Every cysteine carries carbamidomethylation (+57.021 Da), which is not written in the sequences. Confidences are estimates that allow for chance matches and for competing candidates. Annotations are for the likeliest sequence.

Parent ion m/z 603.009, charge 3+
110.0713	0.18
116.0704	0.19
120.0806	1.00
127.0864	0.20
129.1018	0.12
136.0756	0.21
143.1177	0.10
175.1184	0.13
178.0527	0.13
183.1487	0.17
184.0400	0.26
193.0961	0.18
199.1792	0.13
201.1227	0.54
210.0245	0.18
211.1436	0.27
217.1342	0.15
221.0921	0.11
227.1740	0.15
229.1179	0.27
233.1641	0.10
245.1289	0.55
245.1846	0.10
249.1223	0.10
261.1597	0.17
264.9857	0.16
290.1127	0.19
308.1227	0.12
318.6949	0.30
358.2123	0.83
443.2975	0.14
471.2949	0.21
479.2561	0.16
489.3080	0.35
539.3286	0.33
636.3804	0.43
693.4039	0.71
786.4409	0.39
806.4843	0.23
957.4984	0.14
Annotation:
ion	m/z
y1+	175.1184
y5+	539.3286
y6+	636.3804
y6++	318.6949
y7+	693.4039
y8+	806.4843
b2+	229.1179
a2+	201.1227
immonium F	120.0806
Matches:
  DLLGQDVFLIGPPGPLR | 0.90
Chemical formula: C84H135N21O23 | Cleavages seen: 6 of 16 | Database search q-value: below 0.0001 | Stretches of unproven order: D1-L2, L3-L9, P13-L16

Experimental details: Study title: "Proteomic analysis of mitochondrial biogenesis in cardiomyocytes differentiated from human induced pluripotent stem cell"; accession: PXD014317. Species listed for the study: Homo sapiens and Mus musculus. Experimental condition: material: heart; time: adult (90 days); extract: mitochondria-enriched protein extract. Enzyme used for proteolysis: trypsin. The data come from Q Exactive.